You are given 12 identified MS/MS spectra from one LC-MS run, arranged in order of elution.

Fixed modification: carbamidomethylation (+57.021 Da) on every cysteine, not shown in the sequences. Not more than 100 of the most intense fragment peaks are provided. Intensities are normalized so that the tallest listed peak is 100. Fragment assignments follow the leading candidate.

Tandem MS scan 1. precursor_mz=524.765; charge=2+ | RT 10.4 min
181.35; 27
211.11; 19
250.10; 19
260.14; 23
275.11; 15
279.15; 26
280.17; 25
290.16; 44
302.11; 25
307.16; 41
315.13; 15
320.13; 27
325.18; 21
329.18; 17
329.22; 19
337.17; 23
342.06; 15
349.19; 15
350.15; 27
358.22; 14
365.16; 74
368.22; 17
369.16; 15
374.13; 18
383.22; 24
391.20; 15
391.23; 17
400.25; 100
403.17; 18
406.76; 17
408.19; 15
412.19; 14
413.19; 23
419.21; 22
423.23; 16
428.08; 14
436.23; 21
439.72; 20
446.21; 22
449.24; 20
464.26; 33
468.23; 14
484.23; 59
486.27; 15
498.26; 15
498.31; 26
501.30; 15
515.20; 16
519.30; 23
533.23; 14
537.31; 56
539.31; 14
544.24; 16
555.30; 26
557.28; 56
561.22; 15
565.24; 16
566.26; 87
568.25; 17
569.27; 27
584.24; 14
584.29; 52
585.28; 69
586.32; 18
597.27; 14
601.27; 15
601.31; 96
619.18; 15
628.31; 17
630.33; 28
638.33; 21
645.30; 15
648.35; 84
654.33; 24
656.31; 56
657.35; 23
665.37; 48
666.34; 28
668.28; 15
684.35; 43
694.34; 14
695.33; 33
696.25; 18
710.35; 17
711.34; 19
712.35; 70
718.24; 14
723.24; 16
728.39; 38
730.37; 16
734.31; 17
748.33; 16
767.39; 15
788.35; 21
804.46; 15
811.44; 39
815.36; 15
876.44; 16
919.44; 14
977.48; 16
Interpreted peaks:
m/z 464.26: y4
m/z 601.31: y5
m/z 876.44: y7
m/z 977.48: y8
m/z 585.28: b5
m/z 656.31: b6
m/z 329.22: y3-64
m/z 400.25: y4-64
m/z 537.31: y5-64
m/z 584.29: y5-17
m/z 665.37: y6-64
m/z 712.35: y6-17
m/z 568.25: b5-17
m/z 557.28: a5
Candidate sequences:
#1 ATFQHAVM[Oxidation]K, probability 99%
Molecular formula: C46H73N13O13S

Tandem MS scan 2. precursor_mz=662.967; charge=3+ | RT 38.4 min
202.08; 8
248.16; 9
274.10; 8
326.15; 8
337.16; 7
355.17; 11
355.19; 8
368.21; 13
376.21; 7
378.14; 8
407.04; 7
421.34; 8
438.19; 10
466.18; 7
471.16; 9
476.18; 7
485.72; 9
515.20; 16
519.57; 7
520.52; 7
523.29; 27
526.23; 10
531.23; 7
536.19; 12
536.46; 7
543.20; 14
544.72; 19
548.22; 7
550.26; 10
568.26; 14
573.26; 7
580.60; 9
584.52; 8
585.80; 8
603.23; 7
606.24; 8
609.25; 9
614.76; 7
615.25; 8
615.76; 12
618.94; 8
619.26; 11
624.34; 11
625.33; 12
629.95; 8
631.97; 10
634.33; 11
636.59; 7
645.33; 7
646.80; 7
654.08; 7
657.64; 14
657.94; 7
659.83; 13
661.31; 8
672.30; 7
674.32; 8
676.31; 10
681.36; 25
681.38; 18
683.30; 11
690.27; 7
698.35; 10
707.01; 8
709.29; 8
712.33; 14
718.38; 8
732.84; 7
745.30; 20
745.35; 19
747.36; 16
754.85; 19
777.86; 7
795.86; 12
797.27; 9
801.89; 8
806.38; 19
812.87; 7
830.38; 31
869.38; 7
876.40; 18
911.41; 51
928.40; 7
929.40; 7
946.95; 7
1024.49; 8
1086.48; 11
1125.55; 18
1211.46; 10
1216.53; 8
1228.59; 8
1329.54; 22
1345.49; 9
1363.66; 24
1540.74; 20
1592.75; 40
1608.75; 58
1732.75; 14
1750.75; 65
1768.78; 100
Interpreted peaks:
m/z 248.16: y2
m/z 376.21: y3
m/z 523.29: y4
m/z 624.34: y5
m/z 681.36: y6
m/z 911.41: y8
m/z 1024.49: y9
m/z 1125.55: y10
m/z 1363.66: y12
m/z 1608.75: y15
m/z 1768.78: y16
m/z 745.35: y14-18^2+
m/z 795.86: y15-18^2+
m/z 1750.75: y16-18
m/z 876.40: y16-17^2+
m/z 606.24: b6-18
m/z 274.10: int DGT
m/z 466.18: int FCTG
Candidate sequences:
#1 AFCTGSHTTLDDGTFQTK, probability 99%
Molecular formula: C84H127N23O31S

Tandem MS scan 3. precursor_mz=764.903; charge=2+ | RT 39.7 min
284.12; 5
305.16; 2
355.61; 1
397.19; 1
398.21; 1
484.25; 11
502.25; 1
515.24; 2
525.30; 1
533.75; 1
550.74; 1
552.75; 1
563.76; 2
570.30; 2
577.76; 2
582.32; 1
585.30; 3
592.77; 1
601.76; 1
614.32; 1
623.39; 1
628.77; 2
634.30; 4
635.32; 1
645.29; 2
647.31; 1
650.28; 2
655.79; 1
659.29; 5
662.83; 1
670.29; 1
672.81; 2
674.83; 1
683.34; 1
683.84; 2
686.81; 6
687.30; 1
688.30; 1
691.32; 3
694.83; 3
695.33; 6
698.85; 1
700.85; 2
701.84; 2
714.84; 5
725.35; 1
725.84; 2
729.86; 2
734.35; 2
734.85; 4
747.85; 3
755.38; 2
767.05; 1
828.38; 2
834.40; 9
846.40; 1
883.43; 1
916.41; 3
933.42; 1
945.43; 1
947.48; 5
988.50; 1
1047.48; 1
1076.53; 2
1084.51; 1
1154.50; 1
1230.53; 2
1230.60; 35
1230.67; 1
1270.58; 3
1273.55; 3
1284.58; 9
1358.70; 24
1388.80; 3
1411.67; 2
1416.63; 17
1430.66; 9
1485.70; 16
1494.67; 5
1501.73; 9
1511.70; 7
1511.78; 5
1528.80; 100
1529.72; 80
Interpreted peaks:
m/z 834.40: y7
m/z 947.48: y8
m/z 1076.53: y9
m/z 1230.60: y11
m/z 1358.70: y12
m/z 582.32: b6
m/z 635.32: b12^2+
m/z 683.34: b13-17^2+
m/z 1528.80: precursor
Candidate sequences:
#1 GLKPGELPTCESLK, probability 90%
Molecular formula: C66H113N17O22S

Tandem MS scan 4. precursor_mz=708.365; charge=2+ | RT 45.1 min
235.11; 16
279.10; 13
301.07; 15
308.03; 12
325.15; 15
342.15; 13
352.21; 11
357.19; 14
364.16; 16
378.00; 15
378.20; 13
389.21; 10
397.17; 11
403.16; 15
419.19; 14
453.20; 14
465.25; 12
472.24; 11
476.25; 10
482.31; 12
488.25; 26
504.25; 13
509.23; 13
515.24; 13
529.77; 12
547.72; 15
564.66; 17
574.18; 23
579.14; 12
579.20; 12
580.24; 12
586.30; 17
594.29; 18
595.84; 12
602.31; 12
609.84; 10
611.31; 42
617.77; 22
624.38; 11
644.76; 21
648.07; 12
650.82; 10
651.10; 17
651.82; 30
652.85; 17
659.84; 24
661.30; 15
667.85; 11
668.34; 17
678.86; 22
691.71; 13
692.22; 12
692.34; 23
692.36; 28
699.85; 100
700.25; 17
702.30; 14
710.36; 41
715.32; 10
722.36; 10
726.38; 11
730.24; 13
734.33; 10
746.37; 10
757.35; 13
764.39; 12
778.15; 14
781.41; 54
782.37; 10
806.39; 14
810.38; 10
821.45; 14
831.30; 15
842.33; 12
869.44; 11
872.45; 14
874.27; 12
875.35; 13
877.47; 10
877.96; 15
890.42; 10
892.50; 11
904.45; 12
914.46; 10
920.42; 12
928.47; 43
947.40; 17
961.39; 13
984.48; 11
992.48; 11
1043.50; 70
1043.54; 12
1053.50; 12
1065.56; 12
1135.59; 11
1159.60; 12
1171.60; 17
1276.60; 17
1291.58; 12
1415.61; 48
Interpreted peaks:
m/z 611.31: y5
m/z 781.41: y7
m/z 928.47: y8
m/z 1043.50: y9
m/z 1171.60: y10
m/z 586.30: y10^2+
m/z 651.82: y11^2+
m/z 488.25: b4
m/z 692.34: b6
m/z 764.39: y7-17
m/z 699.85: precursor-17^2+
m/z 389.21: int FGLA
Candidate sequences:
#1 IMKDFGLAYTEK, probability 99%
Molecular formula: C65H102N14O19S

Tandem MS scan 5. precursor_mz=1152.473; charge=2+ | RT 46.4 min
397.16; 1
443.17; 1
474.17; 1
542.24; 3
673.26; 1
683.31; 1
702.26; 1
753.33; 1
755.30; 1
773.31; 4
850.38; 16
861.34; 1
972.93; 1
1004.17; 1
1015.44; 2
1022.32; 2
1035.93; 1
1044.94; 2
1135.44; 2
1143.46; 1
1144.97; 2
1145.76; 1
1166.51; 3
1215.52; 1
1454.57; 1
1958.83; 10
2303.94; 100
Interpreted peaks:
m/z 753.33: y6
m/z 850.38: y7
m/z 1215.52: y10
m/z 1958.83: y17
m/z 443.17: b4
m/z 542.24: b5
m/z 702.26: b6
m/z 773.31: b7
m/z 1454.57: b13
m/z 1035.93: y18-17^2+
m/z 755.30: b7-18
m/z 1143.46: precursor-18^2+
m/z 2303.94: precursor
Candidate sequences:
#1 TDEPVCASDNTTYPSECVMK, probability 90%
Molecular formula: C93H146N24O38S3

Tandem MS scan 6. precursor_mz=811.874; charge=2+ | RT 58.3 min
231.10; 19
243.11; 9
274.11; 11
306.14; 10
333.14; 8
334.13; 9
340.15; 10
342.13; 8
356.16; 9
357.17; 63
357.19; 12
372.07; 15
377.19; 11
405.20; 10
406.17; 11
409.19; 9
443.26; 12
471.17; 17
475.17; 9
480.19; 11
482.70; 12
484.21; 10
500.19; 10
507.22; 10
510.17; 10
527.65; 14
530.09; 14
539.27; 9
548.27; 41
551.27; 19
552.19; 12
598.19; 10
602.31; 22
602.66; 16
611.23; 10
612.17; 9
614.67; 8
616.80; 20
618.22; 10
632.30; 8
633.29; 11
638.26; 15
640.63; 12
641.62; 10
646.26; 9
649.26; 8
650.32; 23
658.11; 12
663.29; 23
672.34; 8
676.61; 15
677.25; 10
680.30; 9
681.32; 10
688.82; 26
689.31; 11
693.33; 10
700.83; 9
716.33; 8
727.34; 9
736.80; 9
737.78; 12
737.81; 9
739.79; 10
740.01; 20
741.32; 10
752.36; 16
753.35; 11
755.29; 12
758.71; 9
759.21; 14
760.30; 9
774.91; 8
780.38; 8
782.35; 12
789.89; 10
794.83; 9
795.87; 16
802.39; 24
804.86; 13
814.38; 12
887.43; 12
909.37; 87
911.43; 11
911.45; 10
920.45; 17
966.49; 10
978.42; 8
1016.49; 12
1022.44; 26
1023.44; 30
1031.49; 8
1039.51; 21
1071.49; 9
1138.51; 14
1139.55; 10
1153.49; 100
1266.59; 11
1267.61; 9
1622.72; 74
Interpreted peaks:
m/z 548.27: y5
m/z 663.29: y6
m/z 909.37: y8
m/z 1022.44: y9
m/z 1153.49: y10
m/z 1266.59: y11
m/z 357.17: b3
m/z 646.26: y6-17
m/z 688.82: y12-18^2+
m/z 689.31: y12-17^2+
m/z 340.15: b3-17
m/z 1023.44: y9 isotope
Candidate sequences:
#1 IDQIMLDMDGTENK, probability 90%
Molecular formula: C66H111N17O26S2

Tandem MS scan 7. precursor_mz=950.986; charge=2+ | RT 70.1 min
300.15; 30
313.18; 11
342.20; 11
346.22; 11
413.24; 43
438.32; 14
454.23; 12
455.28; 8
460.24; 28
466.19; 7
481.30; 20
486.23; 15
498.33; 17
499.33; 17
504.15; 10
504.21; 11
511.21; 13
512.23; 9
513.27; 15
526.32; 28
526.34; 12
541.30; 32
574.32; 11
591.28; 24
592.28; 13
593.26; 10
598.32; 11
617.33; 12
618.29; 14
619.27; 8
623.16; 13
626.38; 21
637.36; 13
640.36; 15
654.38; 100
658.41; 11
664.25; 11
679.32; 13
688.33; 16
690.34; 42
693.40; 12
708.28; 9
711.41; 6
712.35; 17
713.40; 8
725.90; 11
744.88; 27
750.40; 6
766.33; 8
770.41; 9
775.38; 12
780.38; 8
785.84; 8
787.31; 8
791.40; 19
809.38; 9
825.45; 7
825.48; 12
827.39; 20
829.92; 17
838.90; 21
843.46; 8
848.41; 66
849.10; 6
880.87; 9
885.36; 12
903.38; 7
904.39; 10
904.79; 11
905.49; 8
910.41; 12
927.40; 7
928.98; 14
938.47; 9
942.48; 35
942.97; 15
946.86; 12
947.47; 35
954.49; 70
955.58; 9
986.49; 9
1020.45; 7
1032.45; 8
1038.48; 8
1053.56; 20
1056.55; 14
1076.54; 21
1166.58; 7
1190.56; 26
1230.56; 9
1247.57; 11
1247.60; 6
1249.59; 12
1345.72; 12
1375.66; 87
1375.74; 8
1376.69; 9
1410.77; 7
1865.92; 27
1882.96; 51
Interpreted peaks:
m/z 460.24: y4
m/z 591.28: y5
m/z 690.34: y6
m/z 791.40: y7
m/z 848.41: y8
m/z 947.47: y9
m/z 1076.54: y10
m/z 1190.56: y11
m/z 1247.60: y12
m/z 1375.66: y13
m/z 688.33: y13^2+
m/z 744.88: y14^2+
m/z 780.38: y15^2+
m/z 342.20: b3
m/z 413.24: b4
m/z 526.32: b5
m/z 654.38: b6
m/z 711.41: b7
m/z 825.45: b8
m/z 954.49: b9
m/z 1053.56: b10
m/z 1230.56: y12-17
m/z 679.32: y13-18^2+
m/z 637.36: b6-17
m/z 693.40: b7-18
m/z 498.33: a5
m/z 942.48: precursor-17^2+
Candidate sequences:
#1 ILDALQGNEVGTVMDPTK, probability 99%
Molecular formula: C81H137N21O29S

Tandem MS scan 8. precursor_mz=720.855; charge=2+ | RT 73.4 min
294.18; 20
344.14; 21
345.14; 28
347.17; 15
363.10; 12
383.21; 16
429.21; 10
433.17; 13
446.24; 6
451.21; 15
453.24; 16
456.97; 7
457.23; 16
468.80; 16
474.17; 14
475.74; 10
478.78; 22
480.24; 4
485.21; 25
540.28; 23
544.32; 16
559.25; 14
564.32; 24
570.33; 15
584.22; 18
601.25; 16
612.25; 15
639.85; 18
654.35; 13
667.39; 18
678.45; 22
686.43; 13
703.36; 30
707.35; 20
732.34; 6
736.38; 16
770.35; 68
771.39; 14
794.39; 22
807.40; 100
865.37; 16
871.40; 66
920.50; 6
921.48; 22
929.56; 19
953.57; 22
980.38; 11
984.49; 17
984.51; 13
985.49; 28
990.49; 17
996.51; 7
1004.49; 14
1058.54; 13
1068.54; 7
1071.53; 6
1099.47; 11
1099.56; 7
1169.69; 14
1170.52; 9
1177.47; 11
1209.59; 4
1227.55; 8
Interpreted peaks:
m/z 485.21: y3
m/z 770.35: y6
m/z 871.40: y7
m/z 984.49: y8
m/z 344.14: b3
m/z 457.23: b4
m/z 807.40: y7-64
m/z 540.28: y9-18^2+
m/z 1209.59: y10-17
Candidate sequences:
#1 DVEILTGLDM[Oxidation]YR, probability 90%
Molecular formula: C62H101N15O22S

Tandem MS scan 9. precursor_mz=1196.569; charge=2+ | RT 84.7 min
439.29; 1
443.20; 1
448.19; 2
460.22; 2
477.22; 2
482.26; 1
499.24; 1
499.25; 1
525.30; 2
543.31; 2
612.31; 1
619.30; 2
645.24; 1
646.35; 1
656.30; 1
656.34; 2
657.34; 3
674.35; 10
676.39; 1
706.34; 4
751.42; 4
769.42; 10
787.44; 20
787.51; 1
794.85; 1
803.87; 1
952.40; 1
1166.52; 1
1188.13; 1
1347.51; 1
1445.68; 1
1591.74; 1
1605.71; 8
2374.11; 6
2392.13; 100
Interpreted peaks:
m/z 477.22: y4
m/z 619.30: y6
m/z 706.34: y7
m/z 1605.71: y15
m/z 543.31: b5
m/z 674.35: b6
m/z 787.44: b7
m/z 794.85: y15-17^2+
m/z 525.30: b5-18
m/z 656.34: b6-18
m/z 769.42: b7-18
m/z 646.35: a6
m/z 2392.13: precursor
m/z 460.22: int LSQM
Candidate sequences:
#1 LTLSQMIPDLDAECVSAASDQK, probability 90%
Molecular formula: C99H166N26O38S2

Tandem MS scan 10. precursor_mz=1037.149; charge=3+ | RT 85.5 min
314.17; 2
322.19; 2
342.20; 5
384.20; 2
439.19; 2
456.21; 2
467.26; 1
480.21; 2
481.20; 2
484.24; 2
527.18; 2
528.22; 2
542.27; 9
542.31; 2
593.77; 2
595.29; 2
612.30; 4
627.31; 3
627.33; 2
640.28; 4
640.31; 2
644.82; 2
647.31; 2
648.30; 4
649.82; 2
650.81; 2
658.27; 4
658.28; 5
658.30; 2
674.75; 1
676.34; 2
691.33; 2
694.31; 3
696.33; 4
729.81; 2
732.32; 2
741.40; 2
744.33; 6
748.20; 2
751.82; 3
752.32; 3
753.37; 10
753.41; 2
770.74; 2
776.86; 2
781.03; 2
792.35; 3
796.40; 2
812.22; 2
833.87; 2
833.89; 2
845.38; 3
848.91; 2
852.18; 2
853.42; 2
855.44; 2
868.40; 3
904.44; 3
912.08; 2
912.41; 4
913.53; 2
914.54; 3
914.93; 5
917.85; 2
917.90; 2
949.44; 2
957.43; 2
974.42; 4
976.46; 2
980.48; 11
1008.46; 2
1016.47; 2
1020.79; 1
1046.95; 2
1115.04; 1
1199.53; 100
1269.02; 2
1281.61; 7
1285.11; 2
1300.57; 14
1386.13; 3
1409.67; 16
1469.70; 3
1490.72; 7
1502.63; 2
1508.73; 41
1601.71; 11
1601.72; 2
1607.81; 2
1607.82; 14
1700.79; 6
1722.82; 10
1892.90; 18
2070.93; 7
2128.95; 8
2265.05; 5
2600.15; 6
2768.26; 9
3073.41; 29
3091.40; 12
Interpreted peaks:
m/z 322.19: y2
m/z 542.27: y4
m/z 744.33: y6
m/z 845.38: y7
m/z 974.42: y8
m/z 1199.53: y10
m/z 1300.57: y11
m/z 694.31: y12^2+
m/z 1502.63: y13
m/z 751.82: y13^2+
m/z 1601.71: y14
m/z 1700.79: y15
m/z 914.93: y16^2+
m/z 2128.95: y19
m/z 2600.15: y23
m/z 2768.26: y25
m/z 342.20: b3
m/z 753.37: b7
m/z 868.40: b8
m/z 1281.61: b12
m/z 1409.67: b13
m/z 1508.73: b14
m/z 1607.81: b15
m/z 1722.82: b16
m/z 2265.05: b21
m/z 640.28: y5-17
m/z 792.35: y14-18^2+
m/z 1490.72: b14-18
m/z 1892.90: b18-18
m/z 314.17: int VVD
m/z 658.27: int PQETSD
m/z 752.32: y13^2+ isotope
Candidate sequences:
#1 LDLPADQDLGGWQVVDSTPQETSDGYFR, probability 99%
Molecular formula: C136H201N35O49

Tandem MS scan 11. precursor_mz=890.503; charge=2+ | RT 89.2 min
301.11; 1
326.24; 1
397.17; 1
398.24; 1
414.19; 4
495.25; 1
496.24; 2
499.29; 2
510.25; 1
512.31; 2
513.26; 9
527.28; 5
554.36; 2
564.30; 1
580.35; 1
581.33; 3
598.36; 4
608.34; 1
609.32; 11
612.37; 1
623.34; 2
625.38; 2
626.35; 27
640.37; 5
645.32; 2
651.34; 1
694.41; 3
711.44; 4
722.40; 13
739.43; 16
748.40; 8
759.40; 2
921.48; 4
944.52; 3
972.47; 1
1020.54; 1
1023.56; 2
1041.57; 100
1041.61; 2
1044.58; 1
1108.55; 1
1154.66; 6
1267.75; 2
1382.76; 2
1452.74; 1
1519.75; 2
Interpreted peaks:
m/z 651.34: y5
m/z 748.40: y6
m/z 944.52: y8
m/z 1041.57: y9
m/z 1154.66: y10
m/z 1267.75: y11
m/z 1382.76: y12
m/z 398.24: b4
m/z 513.26: b5
m/z 626.35: b6
m/z 739.43: b7
m/z 1023.56: y9-18
m/z 495.25: b5-18
m/z 496.24: b5-17
m/z 608.34: b6-18
m/z 609.32: b6-17
m/z 722.40: b7-17
m/z 598.36: a6
m/z 711.44: a7
m/z 301.11: int NAD
m/z 623.34: int PVPEIS
Candidate sequences:
#1 VLNADLIPPVPEISFR, probability 90%
Molecular formula: C83H134N20O23

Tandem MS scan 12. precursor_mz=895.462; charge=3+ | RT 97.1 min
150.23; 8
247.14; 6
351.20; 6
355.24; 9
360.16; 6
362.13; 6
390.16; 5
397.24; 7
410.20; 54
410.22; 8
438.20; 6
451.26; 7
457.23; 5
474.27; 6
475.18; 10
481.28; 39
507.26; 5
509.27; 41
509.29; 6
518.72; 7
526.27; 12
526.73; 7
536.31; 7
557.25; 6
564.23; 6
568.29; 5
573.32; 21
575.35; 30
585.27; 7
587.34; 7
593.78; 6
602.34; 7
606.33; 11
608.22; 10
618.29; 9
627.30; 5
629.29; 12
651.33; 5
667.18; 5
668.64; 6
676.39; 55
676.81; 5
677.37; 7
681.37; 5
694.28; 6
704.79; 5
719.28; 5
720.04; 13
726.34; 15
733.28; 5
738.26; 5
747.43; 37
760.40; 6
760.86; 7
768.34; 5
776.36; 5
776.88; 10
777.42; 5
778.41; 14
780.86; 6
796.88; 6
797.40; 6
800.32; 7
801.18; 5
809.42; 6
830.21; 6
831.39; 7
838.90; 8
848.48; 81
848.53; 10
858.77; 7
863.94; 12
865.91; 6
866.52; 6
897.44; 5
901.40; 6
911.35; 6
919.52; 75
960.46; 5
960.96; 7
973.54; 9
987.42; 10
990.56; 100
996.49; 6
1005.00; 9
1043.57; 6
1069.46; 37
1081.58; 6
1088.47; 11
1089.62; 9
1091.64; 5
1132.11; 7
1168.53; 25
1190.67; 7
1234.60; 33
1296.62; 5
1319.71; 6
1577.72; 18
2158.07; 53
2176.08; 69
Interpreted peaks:
m/z 575.35: y5
m/z 676.39: y6
m/z 747.43: y7
m/z 848.48: y8
m/z 919.52: y9
m/z 990.56: y10
m/z 1089.62: y11
m/z 1190.67: y12
m/z 1319.71: y13
m/z 2176.08: y23
m/z 247.14: b2
m/z 410.20: b3
m/z 509.27: b4
m/z 606.33: b5
m/z 677.37: b6
m/z 778.41: b7
m/z 1234.60: b13
m/z 451.26: y9-18^2+
m/z 536.31: y11-18^2+
m/z 2158.07: y23-18
m/z 760.40: b7-18
m/z 1577.72: b16-18
m/z 481.28: a4
m/z 507.26: int FYVP
Candidate sequences:
#1 VFYVPATGGAAEAMETVAATATSTVLR, probability 99%
Molecular formula: C118H190N30O39S

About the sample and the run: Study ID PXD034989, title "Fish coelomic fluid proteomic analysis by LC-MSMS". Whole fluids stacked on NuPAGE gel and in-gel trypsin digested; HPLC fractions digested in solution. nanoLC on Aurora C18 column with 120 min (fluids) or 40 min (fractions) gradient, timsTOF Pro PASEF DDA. Proteolysis was carried out with trypsin. Instrument | timsTOF Pro.